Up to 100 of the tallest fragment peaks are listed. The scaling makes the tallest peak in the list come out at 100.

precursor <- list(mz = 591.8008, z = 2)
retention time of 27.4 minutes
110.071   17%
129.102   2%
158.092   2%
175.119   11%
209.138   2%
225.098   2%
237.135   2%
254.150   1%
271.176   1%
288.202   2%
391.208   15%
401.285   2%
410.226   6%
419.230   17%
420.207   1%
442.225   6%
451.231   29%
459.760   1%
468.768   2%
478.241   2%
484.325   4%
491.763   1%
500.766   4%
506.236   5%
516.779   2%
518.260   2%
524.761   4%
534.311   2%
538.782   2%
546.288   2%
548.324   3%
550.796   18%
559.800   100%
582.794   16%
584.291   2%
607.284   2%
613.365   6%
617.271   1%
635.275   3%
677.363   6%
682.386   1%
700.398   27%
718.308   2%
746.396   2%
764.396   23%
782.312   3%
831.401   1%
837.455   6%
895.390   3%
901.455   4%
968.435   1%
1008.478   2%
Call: [-17.0265]-QAVHSEM[+15.9949]LLR (99%)
PTMs: cyclisation to pyroglutamate on the N-terminus and oxidation on M7
Calculated mass: 1181.5863 Da
Precursor error: +0.6 ppm
Intensity explained: 82%
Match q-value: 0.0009
Order not shown by the fragments: Q1-A2
Peaks accounted for:
y(1)+ +R 175.12
y(2)+ +L 288.20
y(3)+ +L 401.29
y(4)+ +M[+15.9949] 548.32
y(5)+ +E 677.36
y(6)+ +S 764.40
y(7)+ +H 901.46
y(7)++ 451.23
y(8)++ +V 500.77
b(5)+ 506.24
b(6)+ +E 635.28
b(7)+ +M[+15.9949] 782.31
b(8)+ +L 895.39
b(9)+ +L 1008.48
y(1)-NH3+ 158.09
y(2)-NH3+ 271.18
y(4)-CH4SO+ 484.33
y(5)-CH4SO+ 613.37
y(6)-CH4SO+ 700.40
y(7)-CH4SO+ 837.46
y(7)-CH4SO++ 419.23
y(7)-H2O++ 442.23
y(8)-CH4SO++ 468.77
y(8)-H2O++ 491.76
b(6)-H2O+ 617.27
b(7)-CH4SO+ 718.31
b(8)-CH4SO+ 831.40
a(3)+ 254.15
a(5)+ 478.24
a(6)+ 607.28
prec-CH4SO++ 559.80
prec-H2O++ 582.79
immonium H 110.07

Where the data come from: Sample details: run type: standard; material: synthetic tryptic peptide pool. For these measurements the instrument was Orbitrap Fusion ETD and fragmentation was done by HCD. Sample: chemically synthesised peptides.